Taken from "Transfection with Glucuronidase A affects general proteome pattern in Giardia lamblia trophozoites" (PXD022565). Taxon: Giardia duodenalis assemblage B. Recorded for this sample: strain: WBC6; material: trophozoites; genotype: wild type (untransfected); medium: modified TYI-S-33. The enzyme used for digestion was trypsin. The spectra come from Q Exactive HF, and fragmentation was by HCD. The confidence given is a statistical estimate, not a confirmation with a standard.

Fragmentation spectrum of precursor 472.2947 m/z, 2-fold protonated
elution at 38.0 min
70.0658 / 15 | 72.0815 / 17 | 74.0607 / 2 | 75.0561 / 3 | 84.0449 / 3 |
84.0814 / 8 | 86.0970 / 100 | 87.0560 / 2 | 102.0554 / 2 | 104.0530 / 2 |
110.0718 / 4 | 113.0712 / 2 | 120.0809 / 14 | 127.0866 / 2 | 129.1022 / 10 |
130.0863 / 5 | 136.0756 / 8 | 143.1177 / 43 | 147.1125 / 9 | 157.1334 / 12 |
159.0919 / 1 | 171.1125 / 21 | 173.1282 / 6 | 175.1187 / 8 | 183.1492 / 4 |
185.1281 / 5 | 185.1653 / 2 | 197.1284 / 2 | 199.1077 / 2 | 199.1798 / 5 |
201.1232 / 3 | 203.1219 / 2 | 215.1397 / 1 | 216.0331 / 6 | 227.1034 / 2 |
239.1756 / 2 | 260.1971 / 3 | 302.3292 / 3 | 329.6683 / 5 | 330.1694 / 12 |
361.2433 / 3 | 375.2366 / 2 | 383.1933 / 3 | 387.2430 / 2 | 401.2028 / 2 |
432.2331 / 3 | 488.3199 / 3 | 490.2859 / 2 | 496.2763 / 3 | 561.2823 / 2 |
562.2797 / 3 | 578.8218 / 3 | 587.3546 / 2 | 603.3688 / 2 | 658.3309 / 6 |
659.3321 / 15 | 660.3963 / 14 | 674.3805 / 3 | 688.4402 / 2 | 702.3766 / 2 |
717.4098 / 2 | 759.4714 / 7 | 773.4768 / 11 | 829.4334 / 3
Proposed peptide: GILGIETIK
Estimated probability: 0.99
Formula: C43H78N10O13
Precursor error: -0.1 ppm
Matched intensity: 54%
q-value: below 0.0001
Taxon: Giardia duodenalis
Neutral mass: 942.575 Da
Stretches of unproven order: G1-I2
Fragment ions: immonium T = 74.0607, immonium E-H2O = 84.0449, immonium K-NH3 = 84.0814, immonium L/I = 86.0970, immonium E = 102.0554, y1-H2O = 129.1022, y1-NH3 = 130.0863, a2 = 143.1177, y1 = 147.1125, b2 = 171.1125, internal-TI-H2O = 197.1284, internal-TI = 215.1397, y2 = 260.1971, y3 = 361.2433, y7++ = 387.2430, internal-GIET = 401.2028, y4 = 490.2859, y5 = 603.3688, y6 = 660.3963, y7 = 773.4768